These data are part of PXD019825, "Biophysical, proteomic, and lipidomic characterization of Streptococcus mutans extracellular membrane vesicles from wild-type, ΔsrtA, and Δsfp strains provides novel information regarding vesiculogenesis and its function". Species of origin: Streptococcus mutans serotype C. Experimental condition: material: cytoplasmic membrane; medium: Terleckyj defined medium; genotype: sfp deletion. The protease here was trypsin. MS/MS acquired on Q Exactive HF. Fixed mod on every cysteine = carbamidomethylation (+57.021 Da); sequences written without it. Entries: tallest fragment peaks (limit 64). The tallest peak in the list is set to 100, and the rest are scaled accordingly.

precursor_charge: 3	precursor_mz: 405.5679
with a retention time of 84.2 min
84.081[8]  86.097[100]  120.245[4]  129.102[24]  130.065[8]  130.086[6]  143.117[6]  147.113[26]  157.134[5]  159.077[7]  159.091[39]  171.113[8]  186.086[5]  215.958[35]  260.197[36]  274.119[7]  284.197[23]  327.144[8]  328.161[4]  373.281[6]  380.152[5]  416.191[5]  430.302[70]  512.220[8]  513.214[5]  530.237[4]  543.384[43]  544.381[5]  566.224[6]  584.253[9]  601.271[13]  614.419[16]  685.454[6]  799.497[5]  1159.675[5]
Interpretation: ASWANAAIGILK
Reliability: 0.99
Alternatives: -
Mods: none
Chemical formula: C56H91N15O15
Error: -0.0 ppm
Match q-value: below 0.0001
From protein: Levansucrase (ftf, P11701)
Location: 460-471
Neutral mass: 1213.682 Da
Stretches of unproven order: A1-S2, W3-A4
Matched peaks: 147.113 y(1) | 260.197 y(2) | 373.281 y(3) | 430.302 y(4) | 543.384 y(5) | 614.419 y(6) | 685.454 y(7) | 799.497 y(8) | 159.077 b(2) | 416.191 b(4) | 530.237 b(5) | 601.271 b(6) | 129.102 y(1)-18 | 130.086 y(1)-17 | 327.144 b(3)-18 | 512.220 b(5)-18 | 513.214 b(5)-17 | 584.253 b(6)-17 | 143.117 int IG-28 | 171.113 int IG | 186.086 int AN | 274.119 int SW | 284.197 int IGI | 328.161 int ANAA | 84.081 Imm-K-17 | 86.097 Imm-L/I | 159.091 Imm-W